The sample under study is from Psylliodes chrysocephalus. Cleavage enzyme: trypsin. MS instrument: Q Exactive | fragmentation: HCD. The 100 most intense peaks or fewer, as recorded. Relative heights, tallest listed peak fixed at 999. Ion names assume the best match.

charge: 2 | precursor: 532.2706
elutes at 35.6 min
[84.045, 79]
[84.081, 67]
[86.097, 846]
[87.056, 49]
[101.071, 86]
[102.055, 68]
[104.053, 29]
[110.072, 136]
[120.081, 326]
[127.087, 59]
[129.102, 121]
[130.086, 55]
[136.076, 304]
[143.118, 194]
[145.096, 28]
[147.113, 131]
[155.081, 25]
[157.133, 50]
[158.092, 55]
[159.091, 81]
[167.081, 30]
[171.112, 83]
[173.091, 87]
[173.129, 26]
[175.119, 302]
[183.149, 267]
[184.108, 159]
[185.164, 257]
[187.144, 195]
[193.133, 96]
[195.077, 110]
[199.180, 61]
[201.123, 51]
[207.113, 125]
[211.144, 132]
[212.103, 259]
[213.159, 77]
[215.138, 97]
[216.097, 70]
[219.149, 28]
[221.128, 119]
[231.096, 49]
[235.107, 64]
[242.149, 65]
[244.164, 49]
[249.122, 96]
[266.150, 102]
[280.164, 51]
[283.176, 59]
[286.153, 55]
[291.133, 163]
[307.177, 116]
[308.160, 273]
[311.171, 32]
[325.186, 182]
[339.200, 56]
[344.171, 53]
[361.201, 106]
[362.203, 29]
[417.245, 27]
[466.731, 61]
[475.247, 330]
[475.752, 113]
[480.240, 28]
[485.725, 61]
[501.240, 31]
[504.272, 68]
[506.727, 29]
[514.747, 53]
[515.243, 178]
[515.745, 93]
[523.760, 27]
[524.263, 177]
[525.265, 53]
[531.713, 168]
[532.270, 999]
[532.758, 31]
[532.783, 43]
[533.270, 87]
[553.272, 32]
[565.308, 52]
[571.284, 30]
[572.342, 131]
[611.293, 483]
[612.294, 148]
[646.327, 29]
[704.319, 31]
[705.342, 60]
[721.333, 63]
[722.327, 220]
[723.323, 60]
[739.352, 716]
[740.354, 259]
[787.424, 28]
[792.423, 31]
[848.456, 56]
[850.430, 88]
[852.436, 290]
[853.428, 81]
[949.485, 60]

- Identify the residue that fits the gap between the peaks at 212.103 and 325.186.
  For a gap of 113.083, the match is leucine or isoleucine (L/I), with residue mass 113.084.

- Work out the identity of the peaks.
  175.119 y1 +R; 361.201 y2 +W; 524.263 y3 +Y; 611.293 y4 +S; 739.352 y5 +Q; 852.436 y6 +L; 949.485 y7 +P; 475.247 y7 2+; 212.103 b2 +NP; 325.186 b3 +L; 158.092 y1-NH3; 344.171 y2-NH3; 722.327 y5-NH3; 466.731 y7-NH3 2+; 195.077 b2-NH3; 307.177 b3-H2O; 308.160 b3-NH3; 87.056 a1; 184.108 a2; 523.760 p-NH3 2+; 532.270 p 2+; 183.149 internal PL-CO; 211.144 internal PL; 216.097 internal QS; 242.149 internal LQ; 339.200 internal PLQ; 84.045 imm(Q-NH3); 86.097 imm(L/I); 101.071 imm(Q); 136.076 imm(Y); 159.091 imm(W); 362.203 y2 isotope; 475.752 y7 2+ isotope; 525.265 y3 isotope; 612.294 y4 isotope; 740.354 y5 isotope

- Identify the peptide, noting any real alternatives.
  NPLQSYWR (very high, 99%)